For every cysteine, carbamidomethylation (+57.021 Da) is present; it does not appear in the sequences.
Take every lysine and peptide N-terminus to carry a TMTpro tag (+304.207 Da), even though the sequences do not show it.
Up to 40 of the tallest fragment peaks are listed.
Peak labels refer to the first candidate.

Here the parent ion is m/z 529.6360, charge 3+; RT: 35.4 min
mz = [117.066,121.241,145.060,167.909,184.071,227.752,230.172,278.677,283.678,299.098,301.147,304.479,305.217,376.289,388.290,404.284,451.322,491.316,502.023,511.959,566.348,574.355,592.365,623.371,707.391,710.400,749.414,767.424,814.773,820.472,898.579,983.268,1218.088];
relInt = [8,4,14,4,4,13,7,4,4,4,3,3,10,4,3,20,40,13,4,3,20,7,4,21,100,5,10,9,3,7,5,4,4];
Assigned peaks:
451.322,y1
566.348,y2
283.678,y2++
623.371,y3
710.400,y4
767.424,y5
404.284,b1
491.316,b2
592.365,b3
707.391,b4
820.472,b5
749.414,y5-H2O
574.355,b3-H2O
376.289,a1
117.066,internal GS-CO
145.060,internal GS
305.217,intact tag
Putative peptide: VSTDLGSGDK
Posterior probability: 99%
Elemental formula: C55[13C]14H117N13[15N]4O24
Monoisotopic mass: 1585.8808 Da
Precursor error: +3.4 ppm
Share of listed intensity explained: 80%
Bond coverage: 9 of 9
Protein: Protein LZIC (LZIC, Q8WZA0)
Protein's organism: Homo sapiens
Residues the ladder does not order: none

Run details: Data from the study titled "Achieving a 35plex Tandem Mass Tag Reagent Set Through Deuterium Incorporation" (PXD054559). Organism of origin: Homo sapiens. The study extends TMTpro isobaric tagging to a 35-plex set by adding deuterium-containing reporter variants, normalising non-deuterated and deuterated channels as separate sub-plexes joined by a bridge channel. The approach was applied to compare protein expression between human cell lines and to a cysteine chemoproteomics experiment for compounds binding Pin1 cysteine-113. Sample details: material: cells. The digest was prepared with trypsin. The spectra were recorded with HCD fragmentation.